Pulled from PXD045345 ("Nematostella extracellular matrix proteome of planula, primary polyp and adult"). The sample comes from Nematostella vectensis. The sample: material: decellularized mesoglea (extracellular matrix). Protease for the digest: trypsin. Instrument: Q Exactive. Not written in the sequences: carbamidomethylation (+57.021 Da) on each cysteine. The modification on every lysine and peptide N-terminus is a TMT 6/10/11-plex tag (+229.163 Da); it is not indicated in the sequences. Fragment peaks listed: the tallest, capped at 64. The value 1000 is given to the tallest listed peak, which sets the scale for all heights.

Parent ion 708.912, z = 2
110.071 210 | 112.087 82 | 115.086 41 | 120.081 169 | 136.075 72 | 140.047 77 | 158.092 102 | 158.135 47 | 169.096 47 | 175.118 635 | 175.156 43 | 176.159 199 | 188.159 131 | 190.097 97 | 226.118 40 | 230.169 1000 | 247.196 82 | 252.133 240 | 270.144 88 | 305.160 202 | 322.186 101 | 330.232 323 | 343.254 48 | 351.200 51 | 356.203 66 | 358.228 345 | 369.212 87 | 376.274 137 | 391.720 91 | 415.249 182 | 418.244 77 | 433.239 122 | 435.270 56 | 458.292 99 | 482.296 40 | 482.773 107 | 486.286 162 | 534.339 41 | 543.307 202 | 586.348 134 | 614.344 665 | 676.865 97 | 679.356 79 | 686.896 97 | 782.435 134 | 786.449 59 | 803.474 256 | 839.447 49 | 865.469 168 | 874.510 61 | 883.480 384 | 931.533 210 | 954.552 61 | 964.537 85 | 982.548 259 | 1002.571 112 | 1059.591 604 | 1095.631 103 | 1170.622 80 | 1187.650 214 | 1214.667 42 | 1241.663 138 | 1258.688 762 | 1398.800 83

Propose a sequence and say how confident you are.
QGAGAPATVIFR (99%)

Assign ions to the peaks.
tag ion 230.169
b5 614.344
y1 175.118
y11 1059.591
b8 883.480
b1 358.228
a1 330.232
b9 982.548
y7 803.474
int(PAT-H2O) 252.133
y9 931.533
b4 543.307
y2-NH3 305.160
b2 415.249
F immonium 120.081
b8-H2O 865.469
b3 486.286
a5 586.348
b7 782.435
y10 1002.571
b10 1095.631
y1-NH3 158.092
y2 322.186
a3 458.292
int(PAT) 270.144
int(PATV) 369.212
b9-H2O 964.537
R-NH3 immonium 112.087
y3-NH3 418.244
y8 874.510
a9 954.552
y7-NH3 786.449
y3 435.270
int(AP) 169.096
y4 534.339
int(PATVI) 482.296
int(GAP) 226.118

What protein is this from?
Uncharacterized protein (NEMVEDRAFT_v1g241555, A7RYG2), residues 644 to 655.